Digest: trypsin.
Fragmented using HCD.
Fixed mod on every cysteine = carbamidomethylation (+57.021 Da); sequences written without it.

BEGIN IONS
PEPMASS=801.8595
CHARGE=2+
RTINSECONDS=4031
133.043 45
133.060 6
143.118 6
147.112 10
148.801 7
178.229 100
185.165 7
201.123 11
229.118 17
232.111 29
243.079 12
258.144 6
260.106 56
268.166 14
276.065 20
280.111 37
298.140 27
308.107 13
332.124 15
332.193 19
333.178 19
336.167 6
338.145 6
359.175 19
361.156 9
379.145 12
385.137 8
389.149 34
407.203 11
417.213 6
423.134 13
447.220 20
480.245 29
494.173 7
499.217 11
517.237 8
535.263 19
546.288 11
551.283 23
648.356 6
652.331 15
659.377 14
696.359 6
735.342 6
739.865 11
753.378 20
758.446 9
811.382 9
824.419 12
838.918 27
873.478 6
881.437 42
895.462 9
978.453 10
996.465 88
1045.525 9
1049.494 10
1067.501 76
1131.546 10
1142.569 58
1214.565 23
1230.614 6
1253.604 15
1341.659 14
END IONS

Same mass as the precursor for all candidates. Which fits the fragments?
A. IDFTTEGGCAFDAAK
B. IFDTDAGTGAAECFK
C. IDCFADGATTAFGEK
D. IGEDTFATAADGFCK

Option C.

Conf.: firm
Fragment annotation:
- 996.465: y10
- 1067.501: y11
- 133.043: immonium C(cam)
- 881.437: y9
- 389.149: b3
- 480.245: y4
- 551.283: y5
- 1214.565: y12
- 753.378: y7
- 333.178: y3
- 229.118: b2
- 652.331: y6
- 423.134: internal DCF
- 824.419: y8
- 379.145: internal CFA
- 201.123: a2
- 1049.494: y11-H2O
- 147.112: y1
- 978.453: y10-H2O
- 361.156: a3
- 494.173: internal DCFA
- 258.144: y2-H2O